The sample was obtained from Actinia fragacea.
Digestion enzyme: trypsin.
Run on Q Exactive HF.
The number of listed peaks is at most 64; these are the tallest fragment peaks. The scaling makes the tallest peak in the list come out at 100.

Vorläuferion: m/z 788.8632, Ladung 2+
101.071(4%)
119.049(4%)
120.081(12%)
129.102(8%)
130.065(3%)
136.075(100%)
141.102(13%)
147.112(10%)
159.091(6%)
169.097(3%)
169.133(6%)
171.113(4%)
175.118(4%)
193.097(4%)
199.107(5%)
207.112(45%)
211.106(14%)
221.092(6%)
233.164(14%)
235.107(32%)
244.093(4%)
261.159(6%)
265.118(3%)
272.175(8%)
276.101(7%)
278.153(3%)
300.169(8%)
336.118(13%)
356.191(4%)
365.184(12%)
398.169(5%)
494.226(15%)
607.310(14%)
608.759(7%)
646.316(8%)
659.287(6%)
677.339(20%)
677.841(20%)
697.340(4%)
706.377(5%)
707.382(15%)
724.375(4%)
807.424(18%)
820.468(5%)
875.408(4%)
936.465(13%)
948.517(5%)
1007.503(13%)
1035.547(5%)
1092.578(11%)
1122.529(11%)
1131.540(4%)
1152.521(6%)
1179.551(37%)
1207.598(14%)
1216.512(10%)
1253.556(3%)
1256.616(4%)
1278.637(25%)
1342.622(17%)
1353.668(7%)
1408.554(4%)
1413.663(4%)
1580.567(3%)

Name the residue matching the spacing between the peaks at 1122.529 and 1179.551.
The step is 57.022; glycine (G) has residue mass 57.021 and matches it.

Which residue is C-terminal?
That is lysine (K).

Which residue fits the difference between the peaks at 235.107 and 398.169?
gap=163.062; residue=tyrosine (Y); residue mass=163.063

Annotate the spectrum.
147.11 → y1
278.15 → y2
365.18 → y3
494.23 → y4
607.31 → y5
706.38 → y6
807.42 → y7
936.47 → y8
1007.50 → y9
1122.53 → y10
1179.55 → y11
1342.62 → y12
1413.66 → y13
235.11 → b2
398.17 → b3
129.10 → y1-H2O
207.11 → a2
193.10 → YG-CO internal
221.09 → YG internal
244.09 → GDA internal
336.12 → YGD internal
136.08 → imm. Y

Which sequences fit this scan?
YAYGDAETVIESMK - 0.99

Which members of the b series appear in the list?
b2 and b3.

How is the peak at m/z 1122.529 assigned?
The peak at m/z 1122.529 is assigned to y10, which represents the last 10 residues (DAETVIESMK), charge 1+.

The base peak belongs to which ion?
The signal at m/z 136.075 corresponds to imm. Y, namely the immonium ion of tyrosine.